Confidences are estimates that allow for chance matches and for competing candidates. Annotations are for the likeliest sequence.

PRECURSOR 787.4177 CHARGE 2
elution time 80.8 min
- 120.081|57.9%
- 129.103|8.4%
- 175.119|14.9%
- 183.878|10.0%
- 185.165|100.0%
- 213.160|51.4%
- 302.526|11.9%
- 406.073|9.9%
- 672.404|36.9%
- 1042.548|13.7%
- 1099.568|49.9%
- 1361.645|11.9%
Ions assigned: imm F 120.081; y1 175.119; a2 185.165; b2 213.160; y6 672.404; y10 1042.548; y11 1099.568; y13 1361.645
Putative peptide: IVFDGPSADGVEVLR [fairly confident]
PTMs: none; Elemental formula: C70H112N18O23; Error: +3.9 ppm; Share of listed intensity explained: 89%; Backbone bonds with an ion: 5 of 14; Order not shown by the fragments: I1-V2, F3-D4, P6-D9, G10-L14

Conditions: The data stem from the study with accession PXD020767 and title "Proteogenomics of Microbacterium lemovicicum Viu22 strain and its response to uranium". The sample comes from Microbacterium sp. LEw-1055. Sample details: strain: Viu22. Peptides were produced with trypsin as the protease. Acquired on Q Exactive HF.